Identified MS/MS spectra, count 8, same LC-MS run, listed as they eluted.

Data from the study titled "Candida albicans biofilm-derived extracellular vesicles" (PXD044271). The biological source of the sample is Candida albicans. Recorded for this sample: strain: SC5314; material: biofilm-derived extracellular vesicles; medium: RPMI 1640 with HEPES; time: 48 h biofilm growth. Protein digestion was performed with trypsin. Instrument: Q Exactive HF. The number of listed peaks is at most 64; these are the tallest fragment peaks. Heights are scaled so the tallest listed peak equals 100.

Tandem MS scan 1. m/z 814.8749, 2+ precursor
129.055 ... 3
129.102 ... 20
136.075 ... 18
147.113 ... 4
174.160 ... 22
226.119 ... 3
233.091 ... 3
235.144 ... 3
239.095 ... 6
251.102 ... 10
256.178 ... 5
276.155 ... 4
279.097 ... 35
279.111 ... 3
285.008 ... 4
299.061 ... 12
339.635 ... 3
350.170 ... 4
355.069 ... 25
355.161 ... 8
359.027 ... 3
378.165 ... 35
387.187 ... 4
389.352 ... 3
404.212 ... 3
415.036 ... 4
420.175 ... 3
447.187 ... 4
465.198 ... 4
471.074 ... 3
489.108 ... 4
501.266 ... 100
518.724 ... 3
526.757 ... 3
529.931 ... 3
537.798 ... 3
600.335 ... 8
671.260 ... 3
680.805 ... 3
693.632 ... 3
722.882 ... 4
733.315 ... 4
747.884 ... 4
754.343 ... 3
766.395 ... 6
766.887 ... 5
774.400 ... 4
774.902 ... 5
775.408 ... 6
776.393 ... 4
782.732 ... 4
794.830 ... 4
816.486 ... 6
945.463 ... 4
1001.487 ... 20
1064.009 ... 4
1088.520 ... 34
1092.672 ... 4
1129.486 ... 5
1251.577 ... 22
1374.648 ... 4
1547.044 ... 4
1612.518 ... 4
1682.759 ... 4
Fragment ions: y(1) at 147.113 | y(2) at 276.155 | y(3) at 404.212 | y(4) at 501.266 | y(5) at 600.335 | y(9) at 1001.487 | y(10) at 1088.520 | y(11) at 1251.577 | b(2) at 279.097 | b(3) at 378.165 | y(1)-H2O at 129.102 | y(3)-NH3 at 387.187 | a(2) at 251.102 | a(3) at 350.170 | internal PQ at 226.119 | internal PQE at 355.161 | internal DVYS at 465.198 | imm Y at 136.075
Leading candidate: YDVYSGESQVPQEK
How sure: 99%
Mods: none
Calculated mass: 1627.7366 Da
Error: -0.8 ppm
Protein match: arginine--tRNA ligase (CAALFM_C101530CA, A0A1D8PCI5)
Taxon: Candida albicans
Precursor neutral mass: 1627.735 Da
Residues the ladder does not order: Y1-D2, G6-Q9

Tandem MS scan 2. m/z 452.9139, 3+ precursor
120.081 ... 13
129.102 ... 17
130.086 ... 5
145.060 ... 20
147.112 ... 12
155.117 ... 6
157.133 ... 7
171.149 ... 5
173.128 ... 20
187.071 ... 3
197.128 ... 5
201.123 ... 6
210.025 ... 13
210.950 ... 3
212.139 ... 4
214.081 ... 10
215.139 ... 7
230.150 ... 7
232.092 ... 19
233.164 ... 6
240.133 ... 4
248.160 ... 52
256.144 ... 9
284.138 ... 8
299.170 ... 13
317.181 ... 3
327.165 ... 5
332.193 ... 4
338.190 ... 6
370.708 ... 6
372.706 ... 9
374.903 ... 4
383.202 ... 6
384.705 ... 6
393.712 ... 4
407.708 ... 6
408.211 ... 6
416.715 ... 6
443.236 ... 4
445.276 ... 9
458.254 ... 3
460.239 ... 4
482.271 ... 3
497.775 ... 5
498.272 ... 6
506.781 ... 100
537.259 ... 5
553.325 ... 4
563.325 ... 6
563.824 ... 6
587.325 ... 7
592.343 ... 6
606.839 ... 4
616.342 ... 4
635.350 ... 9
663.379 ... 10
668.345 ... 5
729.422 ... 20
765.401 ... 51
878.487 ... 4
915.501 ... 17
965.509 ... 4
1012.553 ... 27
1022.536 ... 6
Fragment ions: y(1) at 147.112 | y(2) at 248.160 | y(4) at 460.239 | y(5) at 616.342 | y(6) at 729.422 | y(7) at 915.501 | y(7)++ at 458.254 | y(8) at 1012.553 | y(8)++ at 506.781 | y(9)++ at 563.325 | y(10)++ at 606.839 | y(11)++ at 635.350 | b(2) at 145.060 | b(3) at 232.092 | b(9)++ at 497.775 | y(1)-H2O at 129.102 | y(1)-NH3 at 130.086 | y(2)-H2O at 230.150 | y(8)-NH3++ at 498.272 | b(3)-H2O at 214.081 | b(4)-H2O at 327.165 | internal SL-CO at 173.128 | internal SL at 201.123 | internal PW-CO at 256.144 | internal PW at 284.138 | internal LRPD at 482.271 | internal PWLR at 553.325 | internal PWLRPD at 765.401 | y(9)++ 13C at 563.824
Leading candidate: SGSLPWLRPDTK
How sure: 99%
Mods: none
Calculated mass: 1355.7197 Da
Error: +0.1 ppm
Protein match: S-adenosylmethionine synthase (SAM2, A0A1D8PF68)
Taxon: Candida albicans
Precursor neutral mass: 1355.720 Da
Residues the ladder does not order: none

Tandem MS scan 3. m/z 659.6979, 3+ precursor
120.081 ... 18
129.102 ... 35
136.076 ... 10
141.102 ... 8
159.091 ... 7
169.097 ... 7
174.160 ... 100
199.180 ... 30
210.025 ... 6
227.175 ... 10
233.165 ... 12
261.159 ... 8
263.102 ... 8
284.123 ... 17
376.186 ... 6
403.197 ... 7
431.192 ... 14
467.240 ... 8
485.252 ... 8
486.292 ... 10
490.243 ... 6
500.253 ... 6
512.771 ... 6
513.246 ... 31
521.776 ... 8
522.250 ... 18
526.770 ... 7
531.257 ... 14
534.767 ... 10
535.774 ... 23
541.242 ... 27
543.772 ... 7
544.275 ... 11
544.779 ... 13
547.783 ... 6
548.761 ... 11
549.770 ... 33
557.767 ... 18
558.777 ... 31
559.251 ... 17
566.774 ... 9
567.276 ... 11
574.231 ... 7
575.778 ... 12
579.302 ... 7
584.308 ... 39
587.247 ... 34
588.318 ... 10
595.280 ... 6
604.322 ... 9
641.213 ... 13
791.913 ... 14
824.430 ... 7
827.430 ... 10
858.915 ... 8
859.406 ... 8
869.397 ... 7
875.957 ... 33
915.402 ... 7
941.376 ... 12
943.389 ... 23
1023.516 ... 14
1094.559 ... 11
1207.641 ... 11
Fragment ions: y(4) at 486.292 | y(7) at 824.430 | y(9) at 1023.516 | y(10) at 1094.559 | y(10)++ at 547.783 | y(11) at 1207.641 | y(11)++ at 604.322 | y(14)++ at 791.913 | y(15)++ at 827.430 | y(16)++ at 875.957 | y(16)+++ at 584.308 | b(2) at 227.175 | y(1)-H2O at 129.102 | a(2) at 199.180 | imm F at 120.081
Leading candidate: LIPADFILAAQSHNPIEK
How sure: 90%
Mods: none
Calculated mass: 1976.0731 Da
Error: -0.6 ppm
Protein match: Glucose-6-phosphate isomerase (PGI1, P83780)
Taxon: Candida albicans
Precursor neutral mass: 1976.072 Da
Residues the ladder does not order: D5-I7, A10-Q11, S12-N14, P15-K18

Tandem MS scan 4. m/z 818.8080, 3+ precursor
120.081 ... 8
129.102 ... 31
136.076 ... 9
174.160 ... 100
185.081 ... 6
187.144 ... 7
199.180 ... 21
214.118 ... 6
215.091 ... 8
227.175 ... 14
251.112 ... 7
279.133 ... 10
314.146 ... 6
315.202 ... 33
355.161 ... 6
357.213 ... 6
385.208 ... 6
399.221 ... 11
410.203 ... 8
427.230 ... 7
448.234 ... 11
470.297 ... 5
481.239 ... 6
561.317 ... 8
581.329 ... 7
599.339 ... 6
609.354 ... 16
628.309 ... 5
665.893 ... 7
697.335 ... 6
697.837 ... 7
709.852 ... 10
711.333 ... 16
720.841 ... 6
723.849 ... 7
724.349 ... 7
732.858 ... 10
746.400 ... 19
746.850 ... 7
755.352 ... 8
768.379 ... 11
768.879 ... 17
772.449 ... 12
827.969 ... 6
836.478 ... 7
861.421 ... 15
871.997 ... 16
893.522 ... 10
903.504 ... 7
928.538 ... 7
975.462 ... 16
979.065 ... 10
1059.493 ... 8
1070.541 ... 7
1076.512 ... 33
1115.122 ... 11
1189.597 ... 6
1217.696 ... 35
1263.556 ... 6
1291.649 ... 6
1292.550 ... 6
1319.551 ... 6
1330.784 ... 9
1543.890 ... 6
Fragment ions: y(3) at 315.202 | y(8) at 893.522 | y(11) at 1217.696 | y(11)++ at 609.354 | y(12) at 1330.784 | y(12)++ at 665.893 | y(15) at 1543.890 | y(15)++ at 772.449 | y(16)++ at 836.478 | y(17)++ at 871.997 | y(18)++ at 928.538 | y(19)++ at 979.065 | b(2) at 227.175 | b(4) at 399.221 | b(6) at 599.339 | y(1)-H2O at 129.102 | y(16)-NH3++ at 827.969 | b(6)-H2O at 581.329 | a(2) at 199.180 | internal GGV at 214.118 | internal AQGG at 314.146 | internal LGDV at 385.208
Leading candidate: LLGDVTIAQGGVLPNIHQSLLPAK
How sure: 90%
Mods: none
Calculated mass: 2453.4006 Da
Error: +0.6 ppm
Protein match: Histone H2A.2 (HTA2, Q59VP2)
Taxon: Candida albicans
Precursor neutral mass: 2453.402 Da
Residues the ladder does not order: G3-D4, G10-V12, P14-I16, H17-L21, P22-K24

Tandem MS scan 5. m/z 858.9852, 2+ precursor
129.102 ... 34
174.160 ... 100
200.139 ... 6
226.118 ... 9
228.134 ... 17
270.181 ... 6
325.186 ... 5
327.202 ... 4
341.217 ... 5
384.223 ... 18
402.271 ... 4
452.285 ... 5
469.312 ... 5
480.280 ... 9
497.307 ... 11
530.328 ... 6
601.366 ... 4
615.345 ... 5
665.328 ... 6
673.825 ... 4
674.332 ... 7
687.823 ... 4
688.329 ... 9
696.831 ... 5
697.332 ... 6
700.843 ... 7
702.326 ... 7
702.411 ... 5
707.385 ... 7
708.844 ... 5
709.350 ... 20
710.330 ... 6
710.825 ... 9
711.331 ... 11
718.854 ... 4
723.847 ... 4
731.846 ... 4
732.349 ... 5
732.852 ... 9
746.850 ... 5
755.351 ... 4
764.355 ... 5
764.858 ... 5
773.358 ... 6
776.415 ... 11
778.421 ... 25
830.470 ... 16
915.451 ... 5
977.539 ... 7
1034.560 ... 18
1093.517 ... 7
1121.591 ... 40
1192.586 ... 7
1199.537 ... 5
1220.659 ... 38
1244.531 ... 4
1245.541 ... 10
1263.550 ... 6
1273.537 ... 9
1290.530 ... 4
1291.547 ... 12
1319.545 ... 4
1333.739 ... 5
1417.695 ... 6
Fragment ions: y(4) at 402.271 | y(6) at 530.328 | y(7) at 601.366 | y(8) at 702.411 | y(10) at 830.470 | y(11) at 977.539 | y(12) at 1034.560 | y(13) at 1121.591 | y(14) at 1220.659 | y(15) at 1333.739 | b(3) at 270.181 | b(4) at 384.223 | b(5) at 497.307 | y(2)-H2O at 200.139 | b(5)-NH3 at 480.280 | a(2) at 129.102 | a(5) at 469.312 | internal VIN at 327.202 | internal INI at 341.217
Leading candidate: GVINIVSGFGATAGAAIAK
How sure: 99%
Mods: none
Calculated mass: 1715.9570 Da
Error: -0.7 ppm
Protein match: Aldehyde dehydrogenase (NAD(P)(+)) (ALD5, A0A1D8PGT5)
Taxon: Candida albicans
Precursor neutral mass: 1715.956 Da
Residues the ladder does not order: G1-I3, G10-A11, G14-A15, A16-K19

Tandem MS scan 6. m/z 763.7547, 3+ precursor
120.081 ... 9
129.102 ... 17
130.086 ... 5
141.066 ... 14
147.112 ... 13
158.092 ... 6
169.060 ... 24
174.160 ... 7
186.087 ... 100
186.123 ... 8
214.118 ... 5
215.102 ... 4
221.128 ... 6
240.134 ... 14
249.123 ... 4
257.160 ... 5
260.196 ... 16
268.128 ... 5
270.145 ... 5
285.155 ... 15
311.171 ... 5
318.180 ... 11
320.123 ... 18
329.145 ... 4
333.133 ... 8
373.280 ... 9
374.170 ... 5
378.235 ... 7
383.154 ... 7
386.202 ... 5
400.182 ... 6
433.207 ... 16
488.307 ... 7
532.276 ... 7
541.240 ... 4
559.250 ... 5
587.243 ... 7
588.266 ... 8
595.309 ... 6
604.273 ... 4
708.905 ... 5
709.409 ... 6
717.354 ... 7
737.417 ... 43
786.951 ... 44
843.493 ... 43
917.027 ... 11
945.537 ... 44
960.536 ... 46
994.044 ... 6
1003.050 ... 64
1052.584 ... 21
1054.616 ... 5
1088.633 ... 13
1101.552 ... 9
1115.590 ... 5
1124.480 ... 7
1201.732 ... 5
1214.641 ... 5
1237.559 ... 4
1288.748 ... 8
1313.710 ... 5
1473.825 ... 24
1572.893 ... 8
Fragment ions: y(1) at 147.112 | y(2) at 260.196 | y(3) at 373.280 | y(4) at 488.307 | y(8) at 960.536 | y(9) at 1088.633 | y(11) at 1288.748 | y(13)++ at 708.905 | y(14) at 1473.825 | y(14)++ at 737.417 | y(15) at 1572.893 | y(15)++ at 786.951 | y(16)++ at 843.493 | y(17)++ at 917.027 | y(18)++ at 945.537 | y(19)++ at 1003.050 | y(20)++ at 1052.584 | b(2) at 186.087 | b(3) at 285.155 | b(4) at 400.182 | b(6) at 604.273 | b(7) at 717.354 | y(1)-H2O at 129.102 | y(1)-NH3 at 130.086 | y(19)-H2O++ at 994.044 | b(2)-NH3 at 169.060 | b(3)-NH3 at 268.128 | b(4)-NH3 at 383.154 | b(6)-NH3 at 587.243 | a(2) at 158.092 | a(3) at 257.160 | internal NV-CO at 186.123 | internal NV at 214.118 | internal VD at 215.102 | internal GFL at 318.180 | internal DGF at 320.123 | internal NVD at 329.145 | internal PEF at 374.170 | internal DGFL at 433.207 | internal PEFVD at 588.266 | imm F at 120.081 | y(13)++ 13C at 709.409
Leading candidate: ANVDGFLVGGASLKPEFVDIIK
How sure: 99%
Mods: none
Calculated mass: 2288.2416 Da
Error: +0.3 ppm
Protein match: Triosephosphate isomerase (TPI1, Q9P940)
Taxon: Candida albicans
Precursor neutral mass: 2288.242 Da
Residues the ladder does not order: A1-N2, G10-A11, S12-L13, P15-V18

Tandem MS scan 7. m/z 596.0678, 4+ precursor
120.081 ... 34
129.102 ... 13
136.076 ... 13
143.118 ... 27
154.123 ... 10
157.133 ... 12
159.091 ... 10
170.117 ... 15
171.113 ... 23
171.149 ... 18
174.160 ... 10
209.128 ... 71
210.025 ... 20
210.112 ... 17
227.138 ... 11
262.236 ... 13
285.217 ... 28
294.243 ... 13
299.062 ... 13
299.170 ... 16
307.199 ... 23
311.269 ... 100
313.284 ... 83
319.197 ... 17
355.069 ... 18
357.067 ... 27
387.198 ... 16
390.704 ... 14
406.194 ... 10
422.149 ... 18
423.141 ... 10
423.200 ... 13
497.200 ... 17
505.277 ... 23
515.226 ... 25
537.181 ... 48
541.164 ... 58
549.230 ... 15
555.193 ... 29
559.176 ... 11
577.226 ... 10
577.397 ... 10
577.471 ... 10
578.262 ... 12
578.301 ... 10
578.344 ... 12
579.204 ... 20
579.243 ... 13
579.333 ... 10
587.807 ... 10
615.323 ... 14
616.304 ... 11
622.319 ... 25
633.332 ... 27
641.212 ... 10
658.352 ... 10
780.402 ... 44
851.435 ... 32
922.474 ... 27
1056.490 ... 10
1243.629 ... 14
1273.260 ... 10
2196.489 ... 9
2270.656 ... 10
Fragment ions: y(3) at 319.197 | y(4) at 505.277 | y(5) at 633.332 | y(6) at 780.402 | y(6)++ at 390.704 | y(7) at 851.435 | y(8) at 922.474 | b(2) at 171.113 | b(3) at 299.170 | b(10)++ at 587.807 | y(1)-H2O at 129.102 | y(5)-H2O at 615.323 | y(5)-NH3 at 616.304 | b(11)-H2O at 1243.629 | b(11)-H2O++ at 622.319 | a(2) at 143.118 | imm F at 120.081 | imm Y at 136.076 | imm W at 159.091
Leading candidate: AVQYLNEIKDSVVAAFQWATK
How sure: 90%
Mods: none
Calculated mass: 2380.2427 Da
Error: -0.3 ppm
Protein match: Elongation factor 2 (EFT2, Q5A0M4)
Taxon: Candida albicans
Precursor neutral mass: 2380.242 Da
Residues the ladder does not order: A1-V2, Y4-D10, S11-V13, A19-K21

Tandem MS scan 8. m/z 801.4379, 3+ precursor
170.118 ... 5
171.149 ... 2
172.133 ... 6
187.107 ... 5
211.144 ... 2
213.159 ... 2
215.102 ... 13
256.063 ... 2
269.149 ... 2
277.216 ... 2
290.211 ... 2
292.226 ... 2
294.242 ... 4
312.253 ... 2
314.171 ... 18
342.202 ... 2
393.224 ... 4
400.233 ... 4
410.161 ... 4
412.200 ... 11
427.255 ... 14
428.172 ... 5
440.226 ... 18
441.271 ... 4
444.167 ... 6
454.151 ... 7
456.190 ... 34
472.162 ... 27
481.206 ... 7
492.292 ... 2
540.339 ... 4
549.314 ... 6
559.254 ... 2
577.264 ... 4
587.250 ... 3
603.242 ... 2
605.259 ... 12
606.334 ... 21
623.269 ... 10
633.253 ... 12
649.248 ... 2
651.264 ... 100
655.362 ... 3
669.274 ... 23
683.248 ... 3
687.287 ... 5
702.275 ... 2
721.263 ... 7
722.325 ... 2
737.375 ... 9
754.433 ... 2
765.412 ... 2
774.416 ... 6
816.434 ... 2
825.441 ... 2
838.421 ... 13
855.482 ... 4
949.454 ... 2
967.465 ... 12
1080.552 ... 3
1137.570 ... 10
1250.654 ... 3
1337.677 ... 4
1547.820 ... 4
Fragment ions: y(3) at 393.224 | y(4) at 492.292 | y(5) at 549.314 | y(6) at 606.334 | y(7) at 737.375 | y(8) at 838.421 | y(9) at 967.465 | y(10) at 1080.552 | y(11) at 1137.570 | y(12) at 1250.654 | y(13) at 1337.677 | y(15) at 1547.820 | y(15)++ at 774.416 | b(2) at 215.102 | b(3) at 314.171 | b(4) at 427.255 | b(5) at 540.339 | b(6) at 655.362 | b(7) at 754.433 | b(8) at 855.482 | y(9)-H2O at 949.454 | y(15)-H2O++ at 765.412 | a(2) at 187.107 | internal LLD at 342.202 | internal VLLD at 441.271
Leading candidate: DVVLLDVTPLSLGIETMGGVFAR
How sure: 99%
Mods: none
Calculated mass: 2401.2927 Da
Error: -0.3 ppm
Protein match: Heat shock protein SSC1, mitochondrial (SSC1, P83784)
Taxon: Candida albicans
Precursor neutral mass: 2401.292 Da
Residues the ladder does not order: D1-V2, P9-L10, F21-R23